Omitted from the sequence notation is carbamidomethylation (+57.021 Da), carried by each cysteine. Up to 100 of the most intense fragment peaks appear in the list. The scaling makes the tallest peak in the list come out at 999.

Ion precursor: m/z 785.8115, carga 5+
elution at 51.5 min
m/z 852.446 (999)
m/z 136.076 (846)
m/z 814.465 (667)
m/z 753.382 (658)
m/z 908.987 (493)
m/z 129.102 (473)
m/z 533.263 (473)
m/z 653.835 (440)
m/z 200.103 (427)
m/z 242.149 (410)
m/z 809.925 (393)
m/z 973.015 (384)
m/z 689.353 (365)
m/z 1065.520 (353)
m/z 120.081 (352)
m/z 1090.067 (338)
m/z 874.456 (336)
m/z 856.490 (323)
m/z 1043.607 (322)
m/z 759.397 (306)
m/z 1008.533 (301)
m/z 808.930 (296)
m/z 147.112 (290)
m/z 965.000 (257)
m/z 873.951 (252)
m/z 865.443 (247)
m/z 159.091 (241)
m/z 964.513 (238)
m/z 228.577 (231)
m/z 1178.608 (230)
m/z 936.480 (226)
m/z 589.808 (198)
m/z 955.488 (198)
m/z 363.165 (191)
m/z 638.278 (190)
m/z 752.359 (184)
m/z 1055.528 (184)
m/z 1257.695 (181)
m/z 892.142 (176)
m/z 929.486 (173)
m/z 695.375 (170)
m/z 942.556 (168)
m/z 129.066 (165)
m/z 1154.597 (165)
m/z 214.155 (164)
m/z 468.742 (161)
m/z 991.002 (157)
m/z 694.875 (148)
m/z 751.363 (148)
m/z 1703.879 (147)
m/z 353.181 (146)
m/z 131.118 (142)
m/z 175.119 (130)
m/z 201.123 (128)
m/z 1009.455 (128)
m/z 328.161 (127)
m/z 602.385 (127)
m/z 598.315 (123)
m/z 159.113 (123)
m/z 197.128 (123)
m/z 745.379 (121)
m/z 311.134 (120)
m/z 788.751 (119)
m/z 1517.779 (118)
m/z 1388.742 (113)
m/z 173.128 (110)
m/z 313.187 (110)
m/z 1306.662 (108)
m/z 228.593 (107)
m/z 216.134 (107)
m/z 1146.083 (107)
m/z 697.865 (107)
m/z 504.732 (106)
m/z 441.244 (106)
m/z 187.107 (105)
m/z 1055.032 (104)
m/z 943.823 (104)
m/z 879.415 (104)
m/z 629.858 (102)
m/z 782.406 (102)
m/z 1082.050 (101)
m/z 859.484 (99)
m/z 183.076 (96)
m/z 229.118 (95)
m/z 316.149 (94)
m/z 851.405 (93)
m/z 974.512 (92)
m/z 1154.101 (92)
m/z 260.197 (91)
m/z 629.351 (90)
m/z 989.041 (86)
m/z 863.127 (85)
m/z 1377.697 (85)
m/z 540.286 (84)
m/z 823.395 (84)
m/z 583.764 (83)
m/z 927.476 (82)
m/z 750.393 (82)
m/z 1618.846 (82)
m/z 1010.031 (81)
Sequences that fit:
* KVHEEEIAELQAQIQYAQISVEMDVTKPDLSAALK, probability 99%
Elemental formula: C172H282N44O58S
Precursor mass error: +0.5 ppm
Bonds covered: 24 of 34
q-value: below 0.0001
Source protein: Neurofilament light polypeptide (NEFL, P07196)
Location: 225-259
Species: Homo sapiens
What each peak is:
* 147.112 = y1
* 260.197 = y2
* 602.385 = y6
* 814.465 = y8
* 942.556 = y9
* 1043.607 = y10
* 1257.695 = y12
* 629.351 = y12^2
* 1388.742 = y13
* 694.875 = y13^2
* 1517.779 = y14
* 759.397 = y14^2
* 808.930 = y15^2
* 1703.879 = y16
* 852.446 = y16^2
* 908.987 = y17^2
* 973.015 = y18^2
* 1008.533 = y19^2
* 1090.067 = y20^2
* 1154.101 = y21^2
* 752.359 = b6
* 865.443 = b7
* 936.480 = b8
* 468.742 = b8^2
* 1065.520 = b9
* 533.263 = b9^2
* 1178.608 = b10
* 589.808 = b10^2
* 1306.662 = b11
* 653.835 = b11^2
* 1377.697 = b12
* 689.353 = b12^2
* 753.382 = b13^2
* 1618.846 = b14
* 809.925 = b14^2
* 540.286 = b14^3
* 873.951 = b15^2
* 955.488 = b16^2
* 991.002 = b17^2
* 1055.032 = b18^2
* 129.102 = y1-18
* 750.393 = y14-18^2
* 964.513 = y18-17^2
* 1146.083 = b20-18^2
* 782.406 = p-17^5
* 159.113 = int SV-28
* 173.128 = int IS-28
* 187.107 = int SV
* 200.103 = int QA
* 201.123 = int IS
* 214.155 = int LQ-28
* 229.118 = int VE
* 242.149 = int LQ
* 313.187 = int LQA
* 316.149 = int SVE
* 328.161 = int QAQ
* 363.165 = int QYA
* 441.244 = int LQAQ
* 136.076 = imm. Y
* 629.858 = y12^2 isotope
* 695.375 = y13^2 isotope
* 874.456 = b15^2 isotope
* 1055.528 = b18^2 isotope
* 1154.597 = y21^2 isotope

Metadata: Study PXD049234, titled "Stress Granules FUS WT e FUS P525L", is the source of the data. The sample was prepared from Homo sapiens. The enzyme used for digestion was trypsin. Acquisition details: instrument Orbitrap Exploris 480, fragmentation HCD.